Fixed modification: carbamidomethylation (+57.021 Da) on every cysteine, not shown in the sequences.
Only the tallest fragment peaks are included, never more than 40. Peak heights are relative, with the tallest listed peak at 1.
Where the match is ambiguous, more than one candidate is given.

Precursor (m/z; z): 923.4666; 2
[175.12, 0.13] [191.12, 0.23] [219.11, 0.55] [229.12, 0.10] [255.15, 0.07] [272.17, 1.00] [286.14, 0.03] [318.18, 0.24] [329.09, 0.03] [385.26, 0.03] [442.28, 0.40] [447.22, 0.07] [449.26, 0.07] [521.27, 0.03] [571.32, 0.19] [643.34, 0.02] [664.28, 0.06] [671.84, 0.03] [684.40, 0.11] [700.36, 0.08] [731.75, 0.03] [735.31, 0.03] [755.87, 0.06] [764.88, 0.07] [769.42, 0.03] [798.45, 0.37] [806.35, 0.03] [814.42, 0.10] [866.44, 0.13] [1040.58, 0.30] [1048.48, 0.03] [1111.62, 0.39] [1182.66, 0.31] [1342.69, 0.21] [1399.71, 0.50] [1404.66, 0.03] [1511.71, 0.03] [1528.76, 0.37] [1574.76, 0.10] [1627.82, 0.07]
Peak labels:
* 175.12 = y1 +R
* 272.17 = y2 +P
* 385.26 = y3 +I
* 442.28 = y4 +G
* 571.32 = y5 +E
* 684.40 = y6 +L
* 798.45 = y7 +N
* 1040.58 = y8 +K(+114.04)
* 1111.62 = y9 +A
* 1182.66 = y10 +A
* 1342.69 = y11 +C
* 671.84 = y11^2
* 1399.71 = y12 +G
* 700.36 = y12^2
* 1528.76 = y13 +E
* 764.88 = y13^2
* 1627.82 = y14 +V
* 814.42 = y14^2
* 219.11 = b2 +AF
* 318.18 = b3 +V
* 447.22 = b4 +E
* 664.28 = b6 +GC
* 735.31 = b7 +A
* 806.35 = b8 +A
* 1048.48 = b9 +K(+114.04)
* 1404.66 = b12 +NLE
* 1574.76 = b14 +GI
* 255.15 = y2-NH3
* 755.87 = y13-H2O^2
* 191.12 = a2
* 229.12 = int VE
* 286.14 = int VEG
Best candidate: AFVEGCAAK(+114.04)NLEGIPR (99%)
Molecular formula: C79H128N24O25S
Calculated mass: 1844.9203 Da
Precursor mass error: -0.9 ppm
Bonds covered: 14 of 15
Source protein: Neutrophil cytosol factor 2 (Ncf2, O70145)

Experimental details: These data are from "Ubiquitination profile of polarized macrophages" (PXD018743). The sample was prepared from Mus musculus. Digestion enzyme: trypsin. The measurements used Q Exactive as the mass spectrometer and HCD for fragmentation.